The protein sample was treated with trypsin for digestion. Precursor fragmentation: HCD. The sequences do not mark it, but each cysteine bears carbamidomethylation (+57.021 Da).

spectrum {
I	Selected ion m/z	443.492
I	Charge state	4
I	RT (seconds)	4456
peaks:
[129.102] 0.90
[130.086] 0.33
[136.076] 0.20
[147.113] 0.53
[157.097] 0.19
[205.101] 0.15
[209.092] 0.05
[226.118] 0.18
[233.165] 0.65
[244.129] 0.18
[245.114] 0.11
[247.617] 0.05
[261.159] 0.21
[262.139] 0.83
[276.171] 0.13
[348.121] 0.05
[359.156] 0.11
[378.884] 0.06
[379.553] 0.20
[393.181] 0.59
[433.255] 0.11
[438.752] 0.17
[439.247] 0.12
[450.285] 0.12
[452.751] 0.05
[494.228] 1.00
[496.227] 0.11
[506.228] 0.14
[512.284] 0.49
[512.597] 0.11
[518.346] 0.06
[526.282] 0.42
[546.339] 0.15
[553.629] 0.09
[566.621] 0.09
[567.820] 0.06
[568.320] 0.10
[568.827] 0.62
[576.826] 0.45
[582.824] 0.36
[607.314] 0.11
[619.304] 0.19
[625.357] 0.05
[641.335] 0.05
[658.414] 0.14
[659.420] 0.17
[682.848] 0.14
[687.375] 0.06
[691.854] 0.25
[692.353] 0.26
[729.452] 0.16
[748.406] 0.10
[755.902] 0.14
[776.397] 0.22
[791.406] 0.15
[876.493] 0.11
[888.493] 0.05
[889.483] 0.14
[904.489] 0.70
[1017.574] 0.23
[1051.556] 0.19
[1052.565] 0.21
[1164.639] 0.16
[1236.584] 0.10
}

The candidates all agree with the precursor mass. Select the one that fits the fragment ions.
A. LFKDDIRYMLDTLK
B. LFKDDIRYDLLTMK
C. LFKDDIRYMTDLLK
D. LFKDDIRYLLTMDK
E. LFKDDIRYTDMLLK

It is D, LFKDDIRYLLTMDK.

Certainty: firm, 99%
Matched peaks:
147.113  y1
262.139  y2
393.181  y3
494.228  y4
247.617  y4²⁺
607.314  y5
576.826  y9²⁺
691.854  y11²⁺
755.902  y12²⁺
261.159  b2
619.304  b5
888.493  b7
1051.556  b8
526.282  b8²⁺
1164.639  b9
582.824  b9²⁺
129.102  y1-H2O
130.086  y1-NH3
244.129  y2-H2O
245.114  y2-NH3
567.820  y9-H2O²⁺
682.848  y11-H2O²⁺
233.165  a2
276.171  internal FK
348.121  internal TMD
359.156  internal KDD
433.255  internal IRY
506.228  internal FKDD
546.339  internal IRYL
136.076  imm. Y
692.353  y11²⁺+i
1052.565  b8+i